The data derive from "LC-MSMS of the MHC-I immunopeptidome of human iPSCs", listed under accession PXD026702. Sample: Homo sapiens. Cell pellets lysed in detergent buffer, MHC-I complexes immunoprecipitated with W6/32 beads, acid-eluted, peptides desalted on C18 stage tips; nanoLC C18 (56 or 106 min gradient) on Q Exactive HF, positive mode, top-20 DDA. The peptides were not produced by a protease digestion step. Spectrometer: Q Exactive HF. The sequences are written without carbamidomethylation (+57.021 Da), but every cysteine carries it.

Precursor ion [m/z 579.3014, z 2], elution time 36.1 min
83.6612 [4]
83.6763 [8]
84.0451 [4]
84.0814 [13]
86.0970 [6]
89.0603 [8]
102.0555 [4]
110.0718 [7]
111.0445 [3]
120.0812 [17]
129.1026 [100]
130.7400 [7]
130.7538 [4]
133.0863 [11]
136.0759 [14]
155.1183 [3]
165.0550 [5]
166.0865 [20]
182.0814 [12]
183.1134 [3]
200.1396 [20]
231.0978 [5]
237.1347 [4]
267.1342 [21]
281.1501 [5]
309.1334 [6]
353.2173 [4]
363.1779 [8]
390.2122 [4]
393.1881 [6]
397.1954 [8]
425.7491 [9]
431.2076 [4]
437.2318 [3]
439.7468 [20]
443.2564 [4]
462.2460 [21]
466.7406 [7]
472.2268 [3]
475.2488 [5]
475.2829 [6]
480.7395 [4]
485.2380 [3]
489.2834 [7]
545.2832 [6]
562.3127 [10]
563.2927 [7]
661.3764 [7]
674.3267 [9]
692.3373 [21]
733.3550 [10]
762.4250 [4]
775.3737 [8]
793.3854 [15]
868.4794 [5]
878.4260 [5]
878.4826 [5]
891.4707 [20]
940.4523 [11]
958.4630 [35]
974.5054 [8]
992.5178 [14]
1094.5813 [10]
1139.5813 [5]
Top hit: AKPQHVTETF [0.99]
Modifications: none | Monoisotopic mass: 1156.5877 Da | Error: +0.5 ppm | Intensity explained: 45% | Cleavages seen: 8 of 9 | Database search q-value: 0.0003 | Source protein: TNF receptor-associated factor 4 (TRAF4, Q9BUZ4) | Location: 399-408 | Organism: Homo sapiens | Observed mass: 1156.588 Da | Order taken from the database: A1-K2
Matched peaks:
m/z 166.0865: y1 +F
m/z 267.1342: y2 +T
m/z 733.3550: y6
m/z 431.2076: y7²⁺ +Q
m/z 958.4630: y8 +P
m/z 200.1396: b2 +AK
m/z 562.3127: b5 +PQH
m/z 661.3764: b6 +V
m/z 762.4250: b7 +T
m/z 891.4707: b8 +E
m/z 992.5178: b9 +T
m/z 940.4523: y8-H2O
m/z 183.1134: b2-NH3
m/z 545.2832: b5-NH3
m/z 437.2318: b8-H2O²⁺
m/z 974.5054: b9-H2O
m/z 363.1779: internal PQH
m/z 462.2460: internal PQHV
m/z 563.2927: internal PQHVT
m/z 692.3373: internal PQHVTE
m/z 84.0451: immonium E-H2O
m/z 84.0814: immonium K-NH3
m/z 102.0555: immonium E
m/z 110.0718: immonium H
m/z 120.0812: immonium F